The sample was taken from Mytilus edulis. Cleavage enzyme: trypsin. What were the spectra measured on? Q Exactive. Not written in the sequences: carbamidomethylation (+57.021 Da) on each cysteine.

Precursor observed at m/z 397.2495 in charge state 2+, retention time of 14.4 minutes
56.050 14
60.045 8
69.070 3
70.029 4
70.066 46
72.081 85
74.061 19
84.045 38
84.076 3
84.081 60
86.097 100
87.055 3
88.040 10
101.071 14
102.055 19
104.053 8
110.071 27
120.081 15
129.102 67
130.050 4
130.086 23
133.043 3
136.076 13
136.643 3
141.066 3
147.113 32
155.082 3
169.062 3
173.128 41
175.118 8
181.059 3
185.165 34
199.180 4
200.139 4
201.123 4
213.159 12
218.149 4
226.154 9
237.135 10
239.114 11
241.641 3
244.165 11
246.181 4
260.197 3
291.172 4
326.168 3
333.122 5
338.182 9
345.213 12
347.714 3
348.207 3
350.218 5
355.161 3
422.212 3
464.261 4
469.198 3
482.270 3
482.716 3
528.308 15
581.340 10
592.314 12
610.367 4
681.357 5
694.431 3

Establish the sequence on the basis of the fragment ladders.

The precursor m/z of 397.2495 at charge 2+ translates to a neutral mass of 792.484 Da.

y ladder from the C-terminus, baseline water + proton = 19.018:
y1 147.113: +128.095 = K
y2 244.165: +97.052 = P
y3 345.213: +101.048 = T
y4 482.270: +137.057 = H
y5 581.340: +99.070 = V
y6 694.431: +113.091 = L/I
The last y ion falls 99.06 short of MH+, which corresponds to V

The spectrum matches VLVHTPK, whose calculated mass is 792.486 Da. Telling L from I takes more than these masses.

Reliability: 99%
Assigned peaks:
y(1) 147.113
y(2) 244.165
y(3) 345.213
y(4) 482.270
y(4)^2 241.641
y(5) 581.340
y(5)^2 291.172
y(6) 694.431
y(6)^2 347.714
b(2) 213.159
y(1)-H2O 129.102
y(1)-NH3 130.086
y(2)-H2O 226.154
y(4)-H2O 464.261
a(2) 185.165
VH internal 237.135
HT internal 239.114
VHT internal 338.182
LVH internal 350.218
immonium P 70.066
immonium V 72.081
immonium T 74.061
immonium K-NH3 84.081
immonium L/I 86.097
immonium H 110.071